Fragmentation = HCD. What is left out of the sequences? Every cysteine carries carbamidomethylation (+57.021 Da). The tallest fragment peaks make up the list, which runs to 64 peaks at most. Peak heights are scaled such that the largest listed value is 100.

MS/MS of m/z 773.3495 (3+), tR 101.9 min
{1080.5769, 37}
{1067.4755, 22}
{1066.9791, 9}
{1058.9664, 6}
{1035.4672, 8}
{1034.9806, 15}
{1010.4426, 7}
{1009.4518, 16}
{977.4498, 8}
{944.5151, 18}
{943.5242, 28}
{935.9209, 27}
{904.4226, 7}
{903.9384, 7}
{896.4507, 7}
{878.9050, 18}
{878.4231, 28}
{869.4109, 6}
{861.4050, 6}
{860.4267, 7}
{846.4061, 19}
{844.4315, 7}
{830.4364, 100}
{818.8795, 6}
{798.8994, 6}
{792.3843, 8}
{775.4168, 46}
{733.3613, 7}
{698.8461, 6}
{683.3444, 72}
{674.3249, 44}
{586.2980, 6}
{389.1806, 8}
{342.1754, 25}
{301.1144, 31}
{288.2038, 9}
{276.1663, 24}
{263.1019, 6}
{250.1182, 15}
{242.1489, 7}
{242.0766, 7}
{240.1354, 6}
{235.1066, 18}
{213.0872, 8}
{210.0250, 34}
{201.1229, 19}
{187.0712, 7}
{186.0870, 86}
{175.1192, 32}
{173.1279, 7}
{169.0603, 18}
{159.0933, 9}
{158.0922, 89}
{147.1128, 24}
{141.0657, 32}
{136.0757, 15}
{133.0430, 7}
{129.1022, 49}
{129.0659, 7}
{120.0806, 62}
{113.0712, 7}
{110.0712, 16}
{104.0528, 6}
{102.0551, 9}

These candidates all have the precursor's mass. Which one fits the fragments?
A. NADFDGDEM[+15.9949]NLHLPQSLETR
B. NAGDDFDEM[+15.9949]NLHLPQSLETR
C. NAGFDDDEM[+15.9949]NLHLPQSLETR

Choose A, NADFDGDEM[+15.9949]NLHLPQSLETR. Compare the matched b and y ions: 12 for A, 8 for B and 8 for C.

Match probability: 0.99
Ions assigned:
830.4364 y7+
158.0922 a2+
186.0870 b2+
120.0806 immonium F
1080.5769 y9+
175.1192 y1+
301.1144 b3+
943.5242 y8+
878.4231 y15++
935.9209 y16++
276.1663 y2+
1067.4755 y18++ isotope
201.1229 int(SL)
169.0603 b2-NH3+
235.1066 int(DF-CO)
1009.4518 y17++
110.0712 immonium H
1034.9806 y18-CH4SO++
159.0933 a2+ isotope
102.0551 immonium E
1066.9791 y18++
792.3843 y13++
173.1279 int(SL-CO)
187.0712 int(AD)
903.9384 y16-CH4SO++
869.4109 y15-H2O++
104.0528 immonium M
263.1019 int(DF)